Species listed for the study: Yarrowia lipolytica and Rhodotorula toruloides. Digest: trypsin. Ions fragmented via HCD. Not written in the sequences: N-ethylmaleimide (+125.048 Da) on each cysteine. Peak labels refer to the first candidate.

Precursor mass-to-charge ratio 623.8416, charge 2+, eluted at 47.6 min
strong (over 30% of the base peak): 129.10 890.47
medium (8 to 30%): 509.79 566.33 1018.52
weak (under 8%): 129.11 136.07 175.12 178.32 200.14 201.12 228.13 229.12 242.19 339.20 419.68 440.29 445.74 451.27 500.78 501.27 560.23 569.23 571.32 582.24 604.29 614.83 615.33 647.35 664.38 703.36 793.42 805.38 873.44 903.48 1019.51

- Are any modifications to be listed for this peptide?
  No modification to report.

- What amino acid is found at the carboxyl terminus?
  It is arginine (R).

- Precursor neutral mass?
  M = (m/z − 1.00728) × 2 = 1245.669 Da.

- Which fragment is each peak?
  {"y1": 175.12, "y3": 451.27, "y5": 664.38, "y6": 793.42, "y7": 890.47, "y7^2": 445.74, "y8^2": 509.79, "y9^2": 566.33, "b2": 229.12, "y5-17": 647.35, "y7-17": 873.44, "y8-18^2": 500.78, "y8-17^2": 501.27, "b3-18": 339.20, "a2": 201.12, "precursor-18^2": 614.83, "precursor-17^2": 615.33, "internal-LK": 242.19, "immonium R": 129.11, "immonium Y": 136.07}

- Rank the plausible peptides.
  DLKPENVLYR
Assignment confidence: 99%